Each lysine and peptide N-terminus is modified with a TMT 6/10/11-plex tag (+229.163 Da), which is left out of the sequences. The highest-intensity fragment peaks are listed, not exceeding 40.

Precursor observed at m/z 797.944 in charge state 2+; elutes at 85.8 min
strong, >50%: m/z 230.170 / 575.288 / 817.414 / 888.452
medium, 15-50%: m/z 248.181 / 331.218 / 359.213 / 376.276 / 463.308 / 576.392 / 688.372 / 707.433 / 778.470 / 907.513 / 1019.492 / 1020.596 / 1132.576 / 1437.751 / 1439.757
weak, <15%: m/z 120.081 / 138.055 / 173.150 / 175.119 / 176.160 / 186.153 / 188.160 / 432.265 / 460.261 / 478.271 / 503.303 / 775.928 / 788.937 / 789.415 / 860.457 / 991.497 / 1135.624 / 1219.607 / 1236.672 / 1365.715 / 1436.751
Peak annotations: y1 +K = 376.28; y2 +S = 463.31; y3 +L = 576.39; y4 +M = 707.43; y5 +A = 778.47; y6 +E = 907.51; y7 +L = 1020.60; y8 +D = 1135.62; y9 +T = 1236.67; b1 +E = 359.21; b2 +T = 460.26; b3 +D = 575.29; b4 +L = 688.37; b5 +E = 817.41; b6 +A = 888.45; b7 +M = 1019.49; b8 +L = 1132.58; b9 +S = 1219.61; a1 = 331.22; a2 = 432.27; a5 = 789.42; a6 = 860.46; a7 = 991.50; prec-H2O++ = 788.94; whole tag = 230.17
Interpretation: ETDLEAMLSK, firm
Share of listed intensity explained: 85%; Neutral mass: 1593.873 Da; Order not fixed by the main ion series: none

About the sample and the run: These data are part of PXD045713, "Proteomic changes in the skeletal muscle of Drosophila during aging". The biological material was derived from Drosophila melanogaster. Sample details: run type: fraction series; strain: w1118; material: thorax (skeletal muscle), male; mixed conditions: age 1 week and 8 weeks; fraction: 14. Digested with trypsin. Mass spectrometer Orbitrap Fusion, fragmentation HCD.